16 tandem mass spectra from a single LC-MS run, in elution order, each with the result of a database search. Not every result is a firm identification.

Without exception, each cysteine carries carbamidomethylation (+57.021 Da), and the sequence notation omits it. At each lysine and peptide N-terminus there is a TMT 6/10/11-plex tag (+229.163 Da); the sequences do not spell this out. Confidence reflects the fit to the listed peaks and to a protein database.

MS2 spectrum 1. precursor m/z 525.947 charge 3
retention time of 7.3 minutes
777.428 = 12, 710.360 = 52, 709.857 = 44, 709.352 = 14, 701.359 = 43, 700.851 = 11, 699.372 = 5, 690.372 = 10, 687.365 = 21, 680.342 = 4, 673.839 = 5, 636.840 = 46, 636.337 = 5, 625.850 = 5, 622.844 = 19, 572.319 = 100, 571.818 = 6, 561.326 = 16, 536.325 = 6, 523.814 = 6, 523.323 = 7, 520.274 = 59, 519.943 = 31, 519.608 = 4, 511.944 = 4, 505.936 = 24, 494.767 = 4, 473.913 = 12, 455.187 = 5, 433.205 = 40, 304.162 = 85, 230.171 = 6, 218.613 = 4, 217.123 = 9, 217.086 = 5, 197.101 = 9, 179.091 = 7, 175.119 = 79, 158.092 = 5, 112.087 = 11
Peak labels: no assignments
Suggested sequence: unknown

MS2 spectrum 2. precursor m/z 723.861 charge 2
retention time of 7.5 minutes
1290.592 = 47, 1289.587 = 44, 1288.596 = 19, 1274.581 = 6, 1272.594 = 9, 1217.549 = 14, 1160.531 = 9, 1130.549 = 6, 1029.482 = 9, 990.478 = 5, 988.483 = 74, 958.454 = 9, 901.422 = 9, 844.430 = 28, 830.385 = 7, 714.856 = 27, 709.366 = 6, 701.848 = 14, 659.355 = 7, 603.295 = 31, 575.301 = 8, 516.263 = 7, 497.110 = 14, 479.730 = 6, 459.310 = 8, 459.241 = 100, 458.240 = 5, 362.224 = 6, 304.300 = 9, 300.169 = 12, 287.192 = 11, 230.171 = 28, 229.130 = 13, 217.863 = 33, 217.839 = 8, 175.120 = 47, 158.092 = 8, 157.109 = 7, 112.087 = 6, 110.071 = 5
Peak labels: 175.120 y1, 844.430 y10, 988.483 y12, 1160.531 y14, 287.192 b1, 459.241 b3, 516.263 b4, 603.295 b5, 830.385 b8, 901.422 b9, 1029.482 b11, 1272.594 b14, 157.109 y1-H2O, 158.092 y1-NH3, 229.130 y2-NH3, 300.169 y3-NH3, 575.301 a5, 714.856 p-H2O++, 112.087 imm R-NH3, 230.171 cleaved tag
Suggested sequence: GGDGSP[Oxidation]GGAGATAAR
Confidence: leaning

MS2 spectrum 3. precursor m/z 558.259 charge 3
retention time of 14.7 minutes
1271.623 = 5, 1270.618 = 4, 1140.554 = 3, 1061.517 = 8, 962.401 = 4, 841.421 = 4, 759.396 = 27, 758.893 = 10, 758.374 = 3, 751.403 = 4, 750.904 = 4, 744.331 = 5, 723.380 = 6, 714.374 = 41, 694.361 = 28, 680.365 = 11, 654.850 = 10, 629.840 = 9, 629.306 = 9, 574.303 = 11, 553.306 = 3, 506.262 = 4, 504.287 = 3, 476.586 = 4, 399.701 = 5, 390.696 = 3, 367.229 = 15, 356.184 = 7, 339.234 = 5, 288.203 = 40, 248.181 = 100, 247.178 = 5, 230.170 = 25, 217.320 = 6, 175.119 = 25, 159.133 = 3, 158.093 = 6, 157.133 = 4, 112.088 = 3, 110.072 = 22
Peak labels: 175.119 y1, 629.306 y4, 744.331 y5, 962.401 y7, 574.303 b3, 356.184 b4++, 399.701 b5++, 158.093 y1-NH3, 390.696 b5-H2O++, 110.072 imm H, 112.088 imm R-NH3, 230.170 cleaved tag
Suggested sequence: NTEHSMN[Deamidated]YQYR
Confidence: confident
Calculated monoisotopic mass: 1671.7514 Da

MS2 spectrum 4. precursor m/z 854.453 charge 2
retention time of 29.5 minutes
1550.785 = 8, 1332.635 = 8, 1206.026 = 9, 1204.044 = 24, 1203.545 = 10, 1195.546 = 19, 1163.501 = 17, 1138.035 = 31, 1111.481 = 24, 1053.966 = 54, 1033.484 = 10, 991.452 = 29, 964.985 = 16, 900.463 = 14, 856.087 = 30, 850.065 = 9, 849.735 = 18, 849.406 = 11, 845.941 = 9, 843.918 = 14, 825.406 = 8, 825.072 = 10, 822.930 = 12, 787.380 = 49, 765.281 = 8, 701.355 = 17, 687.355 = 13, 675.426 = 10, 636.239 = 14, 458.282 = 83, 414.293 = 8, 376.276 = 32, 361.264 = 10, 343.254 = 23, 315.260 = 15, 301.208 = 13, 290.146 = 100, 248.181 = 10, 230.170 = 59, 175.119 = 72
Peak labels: 376.276 y1, 675.426 y4, 301.208 b1, 414.293 b2, 1033.484 b7, 1332.635 b10, 845.941 p-NH3++, 230.170 cleaved tag
Suggested sequence: ALCSQEDIADK
Confidence: tentative

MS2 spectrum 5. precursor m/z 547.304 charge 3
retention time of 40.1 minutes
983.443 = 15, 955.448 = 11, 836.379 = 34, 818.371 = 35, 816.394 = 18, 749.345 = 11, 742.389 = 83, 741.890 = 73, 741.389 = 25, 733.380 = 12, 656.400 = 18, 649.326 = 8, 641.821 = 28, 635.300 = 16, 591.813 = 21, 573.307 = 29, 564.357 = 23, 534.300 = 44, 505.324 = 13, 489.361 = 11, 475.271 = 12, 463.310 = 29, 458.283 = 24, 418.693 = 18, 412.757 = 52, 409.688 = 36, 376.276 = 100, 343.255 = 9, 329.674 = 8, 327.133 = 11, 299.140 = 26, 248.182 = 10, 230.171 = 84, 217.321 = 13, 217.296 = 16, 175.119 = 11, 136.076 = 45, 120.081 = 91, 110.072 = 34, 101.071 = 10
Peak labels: 376.276 y1, 412.757 y5++, 534.300 y7++, 591.813 y8++, 649.326 y9++, 343.255 b1, 458.283 b2, 573.307 b3, 816.394 b5, 230.171 cleaved tag
Suggested sequence: LDDNEALIEK with a sodium ion in place of a proton (+21.982 Da) (unlocalised)
Confidence: fairly confident

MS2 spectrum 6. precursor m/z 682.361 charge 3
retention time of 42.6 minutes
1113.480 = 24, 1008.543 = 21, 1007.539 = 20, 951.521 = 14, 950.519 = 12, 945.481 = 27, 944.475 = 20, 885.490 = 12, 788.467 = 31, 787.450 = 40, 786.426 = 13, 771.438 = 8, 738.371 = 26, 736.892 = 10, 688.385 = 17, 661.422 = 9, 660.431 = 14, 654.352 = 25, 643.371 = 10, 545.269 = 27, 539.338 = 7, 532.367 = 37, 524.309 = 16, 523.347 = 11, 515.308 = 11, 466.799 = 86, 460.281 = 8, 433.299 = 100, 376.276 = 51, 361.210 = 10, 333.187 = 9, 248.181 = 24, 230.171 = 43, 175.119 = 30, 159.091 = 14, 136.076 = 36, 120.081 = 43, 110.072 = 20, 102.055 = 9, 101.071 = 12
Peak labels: 175.119 y1, 466.799 y6++, 524.309 y7++, 654.352 y9++, 361.210 b1, 460.281 b2, 738.371 b4, 1113.480 b7, 102.055 imm E, 120.081 imm F, 136.076 imm Y, 230.171 cleaved tag
Suggested sequence: MVYDMEN[Deamidated]GKFPVR
Confidence: confident
Calculated monoisotopic mass: 2044.0527 Da

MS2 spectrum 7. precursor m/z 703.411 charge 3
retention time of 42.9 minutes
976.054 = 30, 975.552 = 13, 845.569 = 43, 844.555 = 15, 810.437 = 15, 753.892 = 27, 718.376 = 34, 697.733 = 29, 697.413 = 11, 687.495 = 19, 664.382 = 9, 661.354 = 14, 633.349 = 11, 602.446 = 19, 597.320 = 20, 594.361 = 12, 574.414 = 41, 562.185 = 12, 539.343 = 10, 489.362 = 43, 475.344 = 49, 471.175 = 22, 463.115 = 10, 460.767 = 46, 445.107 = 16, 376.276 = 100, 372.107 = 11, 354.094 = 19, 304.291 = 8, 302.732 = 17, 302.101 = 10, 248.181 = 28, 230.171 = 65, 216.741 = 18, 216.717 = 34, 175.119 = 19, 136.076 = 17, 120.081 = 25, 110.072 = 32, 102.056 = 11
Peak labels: 376.276 y1, 489.362 y2, 602.446 y3, 844.555 y6, 460.767 b3++, 597.320 b5++, 661.354 b7++, 718.376 b8++, 753.892 b9++, 810.437 b10++, 697.413 p-H2O+++, 697.733 p-NH3+++, 230.171 cleaved tag
Suggested sequence: KW[Dioxidation]DICAGNAILK
Confidence: fairly confident
Calculated monoisotopic mass: 2107.2068 Da

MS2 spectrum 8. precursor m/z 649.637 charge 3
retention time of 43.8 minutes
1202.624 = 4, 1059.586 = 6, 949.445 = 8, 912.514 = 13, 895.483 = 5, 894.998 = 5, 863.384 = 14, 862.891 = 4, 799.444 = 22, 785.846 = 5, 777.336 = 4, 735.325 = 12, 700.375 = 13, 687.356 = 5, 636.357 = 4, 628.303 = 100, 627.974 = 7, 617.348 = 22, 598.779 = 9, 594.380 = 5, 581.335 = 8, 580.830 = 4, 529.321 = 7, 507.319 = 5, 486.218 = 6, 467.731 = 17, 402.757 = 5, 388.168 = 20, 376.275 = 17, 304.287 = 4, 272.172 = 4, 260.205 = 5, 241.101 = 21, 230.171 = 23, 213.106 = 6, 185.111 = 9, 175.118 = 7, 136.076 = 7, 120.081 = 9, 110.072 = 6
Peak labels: 376.275 y1, 507.319 y2, 636.357 y3, 467.731 y5++, 598.779 y7++, 735.325 y10++, 785.846 y11++, 777.336 y11-NH3++, 949.445 b7-CH4SO, 628.303 p-CH4SO+++, 120.081 imm F, 230.171 cleaved tag
Suggested sequence: M[Oxidation]TGSEFDFEEMK with a sodium ion in place of a proton (+21.982 Da); the site is not settled
Confidence: fairly confident

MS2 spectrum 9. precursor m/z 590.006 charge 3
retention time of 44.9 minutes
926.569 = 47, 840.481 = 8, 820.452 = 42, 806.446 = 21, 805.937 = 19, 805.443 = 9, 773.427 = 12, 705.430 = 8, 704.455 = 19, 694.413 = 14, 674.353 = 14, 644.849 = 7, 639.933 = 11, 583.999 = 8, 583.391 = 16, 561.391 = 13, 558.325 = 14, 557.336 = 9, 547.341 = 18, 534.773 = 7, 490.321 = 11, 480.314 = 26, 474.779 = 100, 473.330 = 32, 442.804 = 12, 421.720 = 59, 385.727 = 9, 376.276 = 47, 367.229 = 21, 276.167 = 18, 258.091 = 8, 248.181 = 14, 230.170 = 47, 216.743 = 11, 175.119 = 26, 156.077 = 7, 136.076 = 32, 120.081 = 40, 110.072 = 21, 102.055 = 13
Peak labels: 175.119 y1, 474.779 y8++, 644.849 y12++, 367.229 b1, 480.314 b2, 705.430 b5, 820.452 b6, 534.773 b8++, 583.999 p-H2O+++, 110.072 imm H, 230.170 cleaved tag
Suggested sequence: HLPGADPELVLLSR with a sodium ion in place of a proton (+21.982 Da); the site is not settled
Confidence: tentative

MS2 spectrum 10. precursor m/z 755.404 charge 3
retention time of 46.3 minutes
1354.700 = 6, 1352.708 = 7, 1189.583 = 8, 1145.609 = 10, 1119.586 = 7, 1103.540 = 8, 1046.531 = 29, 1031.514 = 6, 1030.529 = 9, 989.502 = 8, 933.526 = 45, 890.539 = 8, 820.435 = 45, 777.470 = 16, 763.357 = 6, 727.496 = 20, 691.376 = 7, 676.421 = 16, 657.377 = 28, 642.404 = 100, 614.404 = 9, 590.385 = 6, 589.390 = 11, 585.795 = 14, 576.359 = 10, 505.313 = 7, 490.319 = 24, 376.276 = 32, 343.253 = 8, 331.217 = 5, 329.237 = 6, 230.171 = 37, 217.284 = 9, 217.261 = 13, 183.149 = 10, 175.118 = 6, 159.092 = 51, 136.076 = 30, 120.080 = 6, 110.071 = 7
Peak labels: 376.276 y1, 505.313 y2, 576.359 y3, 691.376 y4, 989.502 y8, 1046.531 y9, 1145.609 y10, 331.217 b1, 657.377 b5, 820.435 b6, 933.526 b7, 1119.586 b8, 136.076 imm Y, 159.092 imm W, 230.171 cleaved tag
Suggested sequence: TPSAAYLWVGT[Dehydrated]GASDAEK
Confidence: tentative
Alternatives: TPSAAYLWVGTGAS[Dehydrated]DAEK (doubtful)

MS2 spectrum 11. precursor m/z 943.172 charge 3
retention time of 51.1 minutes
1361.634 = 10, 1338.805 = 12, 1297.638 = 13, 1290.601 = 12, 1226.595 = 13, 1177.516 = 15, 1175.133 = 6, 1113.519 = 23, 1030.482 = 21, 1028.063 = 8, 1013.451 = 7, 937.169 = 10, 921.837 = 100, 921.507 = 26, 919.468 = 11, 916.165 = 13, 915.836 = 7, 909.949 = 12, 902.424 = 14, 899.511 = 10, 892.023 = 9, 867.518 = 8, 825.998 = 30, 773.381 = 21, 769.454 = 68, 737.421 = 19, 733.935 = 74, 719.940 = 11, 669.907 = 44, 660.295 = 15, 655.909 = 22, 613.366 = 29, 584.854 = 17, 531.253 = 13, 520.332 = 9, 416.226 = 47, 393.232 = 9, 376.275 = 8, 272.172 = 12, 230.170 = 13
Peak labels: 272.172 y2, 416.226 y4, 531.253 y5, 660.295 y6, 773.381 y7, 902.424 y8, 1030.482 y9, 1177.516 y10, 1290.601 y11, 1361.634 y12, 520.332 b5++, 584.854 b6++, 613.366 b7++, 1338.805 b8, 669.907 b8++, 733.935 b9++, 769.454 b10++, 825.998 b11++, 899.511 b12++, 1028.063 b14++, 1013.451 y9-NH3, 1113.519 y10-CH4SO, 1226.595 y11-CH4SO, 1297.638 y12-CH4SO, 921.837 p-CH4SO+++, 937.169 p-H2O+++, 230.170 cleaved tag
Suggested sequence: LKD[Dehydrated]LEEGIQALM[Oxidation]QELEDGSPR
Confidence: tentative
Alternatives: LKDLE[Dehydrated]EGIQALM[Oxidation]QELEDGSPR (doubtful)

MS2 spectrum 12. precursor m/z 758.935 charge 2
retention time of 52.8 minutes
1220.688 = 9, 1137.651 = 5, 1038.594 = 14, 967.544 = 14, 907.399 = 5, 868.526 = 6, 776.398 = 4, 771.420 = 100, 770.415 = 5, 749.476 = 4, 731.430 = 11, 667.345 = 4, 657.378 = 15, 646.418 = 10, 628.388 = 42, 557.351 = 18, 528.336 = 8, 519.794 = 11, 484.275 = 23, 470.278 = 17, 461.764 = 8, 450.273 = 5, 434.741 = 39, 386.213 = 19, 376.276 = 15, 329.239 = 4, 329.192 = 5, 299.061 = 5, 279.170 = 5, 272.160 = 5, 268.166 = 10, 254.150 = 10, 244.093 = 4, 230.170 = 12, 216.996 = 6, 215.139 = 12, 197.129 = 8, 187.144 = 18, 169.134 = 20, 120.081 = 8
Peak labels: 279.170 y2, 528.336 b4, 657.378 b5, 771.420 b6, 967.544 b8, 1137.651 b10, 1220.688 b11-H2O, 254.150 int. AVT-H2O, 268.166 int. PVA, 272.160 int. AVT, 120.081 imm F, 230.170 cleaved tag
Suggested sequence: GAGLENPVAVTIF
Confidence: confident
Calculated monoisotopic mass: 1515.8500 Da

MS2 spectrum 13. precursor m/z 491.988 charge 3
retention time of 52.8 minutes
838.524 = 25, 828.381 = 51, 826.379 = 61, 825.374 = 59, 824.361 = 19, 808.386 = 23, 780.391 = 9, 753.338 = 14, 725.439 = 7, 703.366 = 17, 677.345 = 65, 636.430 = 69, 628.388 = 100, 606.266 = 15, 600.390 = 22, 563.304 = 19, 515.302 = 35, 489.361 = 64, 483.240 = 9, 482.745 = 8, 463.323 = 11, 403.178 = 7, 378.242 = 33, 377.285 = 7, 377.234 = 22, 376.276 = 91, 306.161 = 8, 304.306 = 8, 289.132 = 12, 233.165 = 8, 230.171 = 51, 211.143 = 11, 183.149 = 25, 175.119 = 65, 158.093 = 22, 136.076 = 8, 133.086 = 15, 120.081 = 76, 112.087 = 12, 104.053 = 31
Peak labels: 376.276 y1, 489.361 y2, 636.430 y3, 515.302 b3, 628.388 b4, 725.439 b5, 838.524 b6, 600.390 a4, 120.081 imm F, 230.171 cleaved tag
Suggested sequence: IN[Deamidated]GLPIFLK
Confidence: fairly confident
Calculated monoisotopic mass: 1472.9372 Da

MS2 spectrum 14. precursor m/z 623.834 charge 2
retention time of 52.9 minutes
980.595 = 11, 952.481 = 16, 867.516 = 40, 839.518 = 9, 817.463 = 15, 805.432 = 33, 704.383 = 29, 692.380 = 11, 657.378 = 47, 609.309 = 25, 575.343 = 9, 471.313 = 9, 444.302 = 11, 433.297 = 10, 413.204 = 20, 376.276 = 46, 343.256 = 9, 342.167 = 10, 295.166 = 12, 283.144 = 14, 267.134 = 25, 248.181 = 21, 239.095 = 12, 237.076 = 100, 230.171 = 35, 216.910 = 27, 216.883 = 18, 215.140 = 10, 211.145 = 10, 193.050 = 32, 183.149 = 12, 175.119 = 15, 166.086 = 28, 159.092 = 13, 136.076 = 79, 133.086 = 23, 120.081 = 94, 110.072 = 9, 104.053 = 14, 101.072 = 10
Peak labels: 175.119 y1, 267.134 y4++, 343.256 b1, 471.313 b2, 101.072 imm Q, 230.171 cleaved tag
Suggested sequence: LQNEQTER
Confidence: doubtful
Alternatives: ESYPVFYL (doubtful)

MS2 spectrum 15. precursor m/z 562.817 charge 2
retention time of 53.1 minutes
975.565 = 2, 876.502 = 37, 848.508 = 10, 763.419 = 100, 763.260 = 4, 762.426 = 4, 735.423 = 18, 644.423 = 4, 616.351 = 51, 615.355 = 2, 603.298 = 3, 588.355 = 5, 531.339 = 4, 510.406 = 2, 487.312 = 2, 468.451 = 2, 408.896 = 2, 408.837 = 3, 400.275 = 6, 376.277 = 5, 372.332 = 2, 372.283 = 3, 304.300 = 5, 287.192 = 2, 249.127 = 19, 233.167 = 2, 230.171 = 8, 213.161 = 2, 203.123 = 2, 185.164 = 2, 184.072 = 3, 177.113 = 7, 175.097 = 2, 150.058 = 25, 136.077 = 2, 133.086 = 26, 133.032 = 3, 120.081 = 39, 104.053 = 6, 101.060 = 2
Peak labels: 150.058 y1, 249.127 y2, 287.192 b1, 400.275 b2, 487.312 b3, 616.351 b4, 763.419 b5, 876.502 b6, 975.565 b7, 372.283 a2, 588.355 a4, 735.423 a5, 848.508 a6, 185.164 int. IV-CO, 213.161 int. IV, 104.053 imm M, 120.081 imm F, 230.171 cleaved tag
Suggested sequence: GISEFIVM
Confidence: confident
Calculated monoisotopic mass: 1123.6150 Da

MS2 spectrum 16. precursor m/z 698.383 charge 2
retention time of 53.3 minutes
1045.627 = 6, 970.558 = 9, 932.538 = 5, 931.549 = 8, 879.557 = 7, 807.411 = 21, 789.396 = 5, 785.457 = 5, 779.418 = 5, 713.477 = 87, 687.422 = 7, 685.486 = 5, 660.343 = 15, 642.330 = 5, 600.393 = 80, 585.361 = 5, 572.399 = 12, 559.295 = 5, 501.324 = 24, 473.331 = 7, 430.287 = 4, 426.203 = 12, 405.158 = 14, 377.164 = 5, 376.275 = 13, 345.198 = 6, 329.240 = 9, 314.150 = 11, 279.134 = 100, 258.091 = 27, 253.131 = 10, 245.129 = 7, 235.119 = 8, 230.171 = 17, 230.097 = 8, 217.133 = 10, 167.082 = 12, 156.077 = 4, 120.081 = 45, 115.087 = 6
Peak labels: 279.134 y2, 426.203 y3, 329.240 b1, 430.287 b2, 501.324 b3, 600.393 b4, 713.477 b5, 970.558 b7, 473.331 a3, 572.399 a4, 685.486 a5, 217.133 int. FP-CO, 230.097 int. PC-CO, 245.129 int. FP, 258.091 int. PC, 405.158 int. PCF, 120.081 imm F, 230.171 cleaved tag
Suggested sequence: VTAVIPCFPY
Confidence: confident
Calculated monoisotopic mass: 1394.7471 Da

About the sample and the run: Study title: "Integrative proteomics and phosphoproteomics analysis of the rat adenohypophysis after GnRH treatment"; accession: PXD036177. The sample comes from Rattus norvegicus. Sample details: material: adenohypophysis; multiplexed conditions: negative control and GnRH (gonadorelin) treated. Digestion was done with trypsin. Mass spectrometer: Q Exactive HF. Fragmentation method: HCD.